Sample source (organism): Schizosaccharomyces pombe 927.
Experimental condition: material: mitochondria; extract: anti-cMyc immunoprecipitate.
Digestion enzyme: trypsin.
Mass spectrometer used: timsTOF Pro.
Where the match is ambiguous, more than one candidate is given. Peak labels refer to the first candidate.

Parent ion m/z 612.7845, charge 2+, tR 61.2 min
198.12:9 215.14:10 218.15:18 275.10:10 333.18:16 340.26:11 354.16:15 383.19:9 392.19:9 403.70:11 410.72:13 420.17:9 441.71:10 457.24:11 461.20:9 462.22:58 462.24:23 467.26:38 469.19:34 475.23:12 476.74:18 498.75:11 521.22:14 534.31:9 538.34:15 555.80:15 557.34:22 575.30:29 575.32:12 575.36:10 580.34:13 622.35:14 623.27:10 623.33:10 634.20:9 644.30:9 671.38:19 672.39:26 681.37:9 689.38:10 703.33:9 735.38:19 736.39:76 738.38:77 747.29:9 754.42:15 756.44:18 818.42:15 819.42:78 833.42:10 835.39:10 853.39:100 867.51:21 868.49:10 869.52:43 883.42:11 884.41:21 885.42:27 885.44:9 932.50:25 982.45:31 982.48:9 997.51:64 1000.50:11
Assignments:
y7 853.39
y6 738.38
y4 462.22
b4-H2O 469.19
y8 982.45
y5 575.30
y2 218.15
y3 333.18
b3-H2O 354.16
int LEDY 521.22
y7-H2O 835.39
a2 215.14
Proposed peptide: ELEDYIEDAK
Assignment confidence: 99%
Monoisotopic mass: 1223.5558 Da | Share of listed intensity explained: 31% | Cleavages seen: 7 of 9 | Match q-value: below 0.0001 | Protein match: Ferrochelatase, mitochondrial (hem15, O59786) | Position in protein: 351-360 | Residues whose order the peaks leave open: E1-L2, A9-K10